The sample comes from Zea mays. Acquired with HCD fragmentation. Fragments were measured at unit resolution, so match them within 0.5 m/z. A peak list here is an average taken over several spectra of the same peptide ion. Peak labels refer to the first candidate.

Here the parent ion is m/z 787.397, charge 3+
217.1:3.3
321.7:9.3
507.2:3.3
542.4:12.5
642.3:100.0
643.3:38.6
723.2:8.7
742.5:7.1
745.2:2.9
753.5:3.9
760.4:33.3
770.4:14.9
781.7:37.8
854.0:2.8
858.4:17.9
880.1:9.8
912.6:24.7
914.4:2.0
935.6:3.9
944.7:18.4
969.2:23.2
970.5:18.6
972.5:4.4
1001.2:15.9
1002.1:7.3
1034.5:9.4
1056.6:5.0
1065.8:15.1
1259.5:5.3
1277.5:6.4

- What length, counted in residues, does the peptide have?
  It contains 19 residues.

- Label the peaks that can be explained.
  {"y5": 642.3, "y5(2+)": 321.7, "y6": 770.4, "y8": 970.5, "y9(2+)": 542.4, "y12(2+)": 742.5, "y14(2+)": 880.1, "y15(2+)": 944.7, "y16(2+)": 1001.2, "y17(2+)": 1065.8, "b10": 1277.5, "y6-NH3": 753.5, "y15-H2O(2+)": 935.6, "y17-H2O(2+)": 1056.6, "b10-H2O": 1259.5, "parent-H2O(3+)": 781.7, "y5 isotope": 643.3}

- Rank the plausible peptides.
  ETELEM(ox)QREDLLSKPEQIR
Conf.: near certain, 99%

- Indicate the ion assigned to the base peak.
  For m/z 642.3, the assignment is y5: the last 5 residues (PEQIR), charge 1+.

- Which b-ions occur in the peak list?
  b10.